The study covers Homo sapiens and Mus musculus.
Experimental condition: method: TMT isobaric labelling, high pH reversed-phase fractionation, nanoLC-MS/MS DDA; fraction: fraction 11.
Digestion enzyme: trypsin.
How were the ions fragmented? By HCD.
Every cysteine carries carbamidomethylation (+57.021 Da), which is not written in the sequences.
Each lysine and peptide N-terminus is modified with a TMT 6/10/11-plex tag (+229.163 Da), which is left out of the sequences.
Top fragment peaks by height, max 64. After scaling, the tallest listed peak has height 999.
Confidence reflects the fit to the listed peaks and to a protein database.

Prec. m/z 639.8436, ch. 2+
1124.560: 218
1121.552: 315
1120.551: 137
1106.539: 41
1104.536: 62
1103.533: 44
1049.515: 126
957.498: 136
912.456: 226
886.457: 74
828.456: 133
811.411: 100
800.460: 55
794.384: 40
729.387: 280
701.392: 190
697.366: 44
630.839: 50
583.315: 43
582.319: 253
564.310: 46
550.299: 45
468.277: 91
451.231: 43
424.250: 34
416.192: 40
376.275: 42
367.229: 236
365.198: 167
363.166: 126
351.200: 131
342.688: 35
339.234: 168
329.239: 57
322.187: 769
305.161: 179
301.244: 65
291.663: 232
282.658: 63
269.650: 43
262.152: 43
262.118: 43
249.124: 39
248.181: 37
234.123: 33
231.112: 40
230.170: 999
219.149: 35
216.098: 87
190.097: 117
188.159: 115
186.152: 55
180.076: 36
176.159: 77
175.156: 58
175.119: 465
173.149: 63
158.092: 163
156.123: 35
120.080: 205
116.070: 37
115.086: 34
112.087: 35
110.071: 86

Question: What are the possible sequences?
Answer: HTNFVEFR, 0.99

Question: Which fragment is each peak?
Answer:
mz,ion
110.071,immonium H
112.087,immonium R-17
120.080,immonium F
158.092,y_1-17
175.119,y_1
216.098,internal TN
230.170,tag ion
234.123,internal NF-28
262.118,internal NF
305.161,y_2-17
322.187,y_2
339.234,a_1
363.166,internal TNF
365.198,b_4^2+
367.229,b_1
451.231,y_3
468.277,b_2
550.299,y_4
564.310,b_3-18
582.319,b_3
630.839,prec-18^2+
697.366,y_5
701.392,a_4
729.387,b_4
794.384,y_6-17
800.460,a_5
811.411,y_6
828.456,b_5
912.456,y_7
957.498,b_6